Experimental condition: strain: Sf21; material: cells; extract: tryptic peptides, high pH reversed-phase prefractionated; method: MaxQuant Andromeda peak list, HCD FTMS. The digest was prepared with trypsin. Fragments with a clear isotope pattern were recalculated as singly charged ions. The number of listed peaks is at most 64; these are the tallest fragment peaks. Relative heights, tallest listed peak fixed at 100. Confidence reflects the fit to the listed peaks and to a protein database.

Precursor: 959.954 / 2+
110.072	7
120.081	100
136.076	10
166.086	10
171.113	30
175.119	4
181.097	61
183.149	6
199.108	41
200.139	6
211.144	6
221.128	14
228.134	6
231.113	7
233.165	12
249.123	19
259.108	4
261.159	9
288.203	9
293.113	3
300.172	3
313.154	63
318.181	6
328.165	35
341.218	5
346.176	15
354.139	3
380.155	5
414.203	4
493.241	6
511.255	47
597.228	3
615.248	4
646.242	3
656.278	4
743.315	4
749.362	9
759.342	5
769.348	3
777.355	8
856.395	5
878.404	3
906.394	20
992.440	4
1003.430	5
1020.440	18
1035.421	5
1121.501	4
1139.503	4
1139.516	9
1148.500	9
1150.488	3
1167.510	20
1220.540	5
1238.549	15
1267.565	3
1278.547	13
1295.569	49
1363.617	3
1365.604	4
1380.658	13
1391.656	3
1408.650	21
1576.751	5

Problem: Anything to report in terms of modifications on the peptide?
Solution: Modifications to report: none.

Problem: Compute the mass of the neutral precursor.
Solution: 1917.893 Da, from (m/z − 1.00728) × 2.

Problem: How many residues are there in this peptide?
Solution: The peptide is 16 residues long.

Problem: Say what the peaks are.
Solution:
mz,ion
166.086,y1
313.154,y2
414.203,y3
511.255,y4
261.159,b2
777.355,b6
906.394,b7
1020.440,b8
1167.510,b9
1238.549,b10
1295.569,b11
1408.650,b12
493.241,y4-H2O
759.342,b6-H2O
1150.488,b9-NH3
1220.540,b10-H2O
1278.547,b11-NH3
233.165,a2
749.362,a6
878.404,a7
992.440,a8
1139.516,a9
1267.565,a11
1380.658,a12
171.113,internal-GL
181.097,internal-PT-H2O
183.149,internal-LP-CO
199.108,internal-PT
211.144,internal-LP
221.128,internal-TF-CO
231.113,internal-TF-H2O
249.123,internal-TF
293.113,internal-YE
328.165,internal-PTF-H2O
346.176,internal-PTF
354.139,internal-ESH
110.072,Imm-H
120.081,Imm-F
136.076,Imm-Y

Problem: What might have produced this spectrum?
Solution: FLYESHENFAGLPTFF 99%

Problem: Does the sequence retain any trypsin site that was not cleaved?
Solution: Missed cleavages: none.

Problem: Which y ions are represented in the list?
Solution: y1, y2, y3 and y4.

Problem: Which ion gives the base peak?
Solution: At m/z 120.081 the ion is Imm-F, which denotes the immonium ion of phenylalanine.

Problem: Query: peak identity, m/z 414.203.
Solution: That peak, m/z 414.203, is y3: the last 3 residues (TFF), charge 1+.